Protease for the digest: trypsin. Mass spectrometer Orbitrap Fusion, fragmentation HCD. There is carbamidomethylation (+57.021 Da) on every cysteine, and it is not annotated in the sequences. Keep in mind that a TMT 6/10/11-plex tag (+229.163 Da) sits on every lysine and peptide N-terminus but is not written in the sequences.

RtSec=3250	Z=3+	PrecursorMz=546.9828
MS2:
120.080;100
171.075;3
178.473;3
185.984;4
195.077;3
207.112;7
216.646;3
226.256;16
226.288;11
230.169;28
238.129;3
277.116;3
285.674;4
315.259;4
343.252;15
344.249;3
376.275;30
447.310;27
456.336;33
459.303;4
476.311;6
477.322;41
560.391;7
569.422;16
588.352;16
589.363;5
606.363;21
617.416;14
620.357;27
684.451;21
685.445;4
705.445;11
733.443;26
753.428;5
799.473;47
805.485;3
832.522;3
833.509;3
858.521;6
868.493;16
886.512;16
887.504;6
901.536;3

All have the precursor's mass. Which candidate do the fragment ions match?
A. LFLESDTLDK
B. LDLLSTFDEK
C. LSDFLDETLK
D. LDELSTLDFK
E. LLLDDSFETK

The peptide is LLLDDSFETK (E).

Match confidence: confident
Ion assignments: y1 (376.275), y2 (477.322), y3 (606.363), y4 (753.428), b1 (343.252), b2 (456.336), b3 (569.422), b4 (684.451), b5 (799.473), b6 (886.512), y3-H2O (588.352), b6-H2O (868.493), a1 (315.259), int FE (277.116), F immonium (120.080), cleaved tag (230.169)